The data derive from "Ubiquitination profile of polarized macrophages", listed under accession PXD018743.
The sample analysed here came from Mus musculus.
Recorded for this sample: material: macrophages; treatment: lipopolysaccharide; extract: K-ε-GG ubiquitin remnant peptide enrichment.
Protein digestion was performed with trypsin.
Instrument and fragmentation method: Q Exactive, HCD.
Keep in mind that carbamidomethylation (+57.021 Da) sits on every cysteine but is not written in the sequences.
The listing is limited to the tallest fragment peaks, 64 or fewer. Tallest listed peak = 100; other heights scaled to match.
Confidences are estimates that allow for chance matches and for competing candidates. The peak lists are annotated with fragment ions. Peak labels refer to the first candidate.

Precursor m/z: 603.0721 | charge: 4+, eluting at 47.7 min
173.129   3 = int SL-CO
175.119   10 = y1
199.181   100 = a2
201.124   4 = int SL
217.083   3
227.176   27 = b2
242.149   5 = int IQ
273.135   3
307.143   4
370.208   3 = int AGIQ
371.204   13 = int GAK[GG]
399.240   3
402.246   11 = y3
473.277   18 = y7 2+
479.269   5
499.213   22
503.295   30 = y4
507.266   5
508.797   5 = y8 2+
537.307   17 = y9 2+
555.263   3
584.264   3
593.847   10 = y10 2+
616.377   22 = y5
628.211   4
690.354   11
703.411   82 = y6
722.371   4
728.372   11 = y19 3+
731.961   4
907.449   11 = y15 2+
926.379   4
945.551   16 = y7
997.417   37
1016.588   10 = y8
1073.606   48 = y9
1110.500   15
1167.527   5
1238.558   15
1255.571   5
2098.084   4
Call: LIAGIQHSCQDIGAK[GG]SLTQVR 99%
Modified residues: a diglycine remnant of ubiquitin on K15
Theoretical neutral mass: 2408.2594 Da
Precursor error: -0.1 ppm
Matched intensity: 74%
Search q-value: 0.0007
From protein: Inosine-5'-monophosphate dehydrogenase 2 (Impdh2, P24547)
Organism: Mus musculus
Neutral mass: 2408.259 Da
Order not shown by the fragments: A3-Q6, H7-D11, Q19-V20